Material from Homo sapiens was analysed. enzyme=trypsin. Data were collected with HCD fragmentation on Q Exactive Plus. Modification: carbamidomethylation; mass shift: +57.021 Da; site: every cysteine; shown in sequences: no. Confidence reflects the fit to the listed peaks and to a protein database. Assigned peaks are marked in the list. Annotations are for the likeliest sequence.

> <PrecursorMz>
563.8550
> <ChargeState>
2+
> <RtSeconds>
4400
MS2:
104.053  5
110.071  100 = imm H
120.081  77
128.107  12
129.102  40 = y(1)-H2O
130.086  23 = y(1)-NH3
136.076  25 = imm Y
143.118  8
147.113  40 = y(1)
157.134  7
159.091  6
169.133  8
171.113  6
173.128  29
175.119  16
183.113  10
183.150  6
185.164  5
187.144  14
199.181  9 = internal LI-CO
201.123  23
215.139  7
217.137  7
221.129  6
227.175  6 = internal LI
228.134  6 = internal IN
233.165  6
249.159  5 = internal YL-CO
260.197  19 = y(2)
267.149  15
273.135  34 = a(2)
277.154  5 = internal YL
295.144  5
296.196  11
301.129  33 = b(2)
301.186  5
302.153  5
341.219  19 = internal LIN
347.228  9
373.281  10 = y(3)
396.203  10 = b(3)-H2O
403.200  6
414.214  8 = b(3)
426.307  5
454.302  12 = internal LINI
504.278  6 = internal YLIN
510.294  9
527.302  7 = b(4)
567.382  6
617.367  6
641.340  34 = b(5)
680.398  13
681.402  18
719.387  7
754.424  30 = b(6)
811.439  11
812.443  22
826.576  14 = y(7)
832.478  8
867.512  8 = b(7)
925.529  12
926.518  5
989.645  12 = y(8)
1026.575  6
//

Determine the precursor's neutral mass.
1125.695 Da, where the mass equals 2 times (m/z − 1.00728).

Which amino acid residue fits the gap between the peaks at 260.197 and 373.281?
Here the gap is 113.084, a match for leucine or isoleucine (L/I) with its residue mass of 113.084.

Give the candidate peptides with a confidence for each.
HYLINILLK
Assignment confidence: 99%

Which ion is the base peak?
The ion at m/z 110.071 is imm H, corresponding to the immonium ion of histidine.